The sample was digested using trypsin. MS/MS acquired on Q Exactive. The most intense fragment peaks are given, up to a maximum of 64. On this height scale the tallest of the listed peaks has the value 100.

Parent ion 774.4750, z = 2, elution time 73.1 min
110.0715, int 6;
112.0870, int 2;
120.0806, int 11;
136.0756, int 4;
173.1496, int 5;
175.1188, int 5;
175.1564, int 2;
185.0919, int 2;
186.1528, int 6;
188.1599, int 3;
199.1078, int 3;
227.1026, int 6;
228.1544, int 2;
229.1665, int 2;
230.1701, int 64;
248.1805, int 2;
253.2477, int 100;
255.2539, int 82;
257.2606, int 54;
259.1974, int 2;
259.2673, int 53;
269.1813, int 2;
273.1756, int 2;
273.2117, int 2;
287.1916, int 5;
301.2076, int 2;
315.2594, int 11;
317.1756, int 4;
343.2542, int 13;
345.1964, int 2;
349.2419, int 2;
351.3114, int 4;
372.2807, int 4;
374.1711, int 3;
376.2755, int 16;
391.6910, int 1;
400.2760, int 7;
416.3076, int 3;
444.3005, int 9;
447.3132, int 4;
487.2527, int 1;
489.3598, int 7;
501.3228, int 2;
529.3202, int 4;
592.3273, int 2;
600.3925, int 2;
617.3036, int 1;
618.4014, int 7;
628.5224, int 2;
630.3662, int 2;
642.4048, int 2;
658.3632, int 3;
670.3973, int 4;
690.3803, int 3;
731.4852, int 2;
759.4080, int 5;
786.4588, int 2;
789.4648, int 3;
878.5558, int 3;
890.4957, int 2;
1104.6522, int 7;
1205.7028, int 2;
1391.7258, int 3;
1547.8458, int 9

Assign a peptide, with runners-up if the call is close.
(tmt)-LTPEFLELK(tmt)
P(correct): 99%

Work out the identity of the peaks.
120.0806,imm F
230.1701,whole tag
315.2594,a1
343.2542,b1
376.2755,y1
416.3076,a2
444.3005,b2
489.3598,y2
600.3925,y3-H2O
618.4014,y3
642.4048,a4
670.3973,b4
731.4852,y4
878.5558,y5
1104.6522,y7
1205.7028,y8

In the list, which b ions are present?
b1, b2 and b4.

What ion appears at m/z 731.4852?
It is y4 at m/z 731.4852: the last 4 residues (LELK), charge 1+.

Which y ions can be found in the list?
y1, y2, y3, y4, y5, y7 and y8.

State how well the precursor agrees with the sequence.
The m/z calculates to 774.4761, so the error is -1.4 ppm.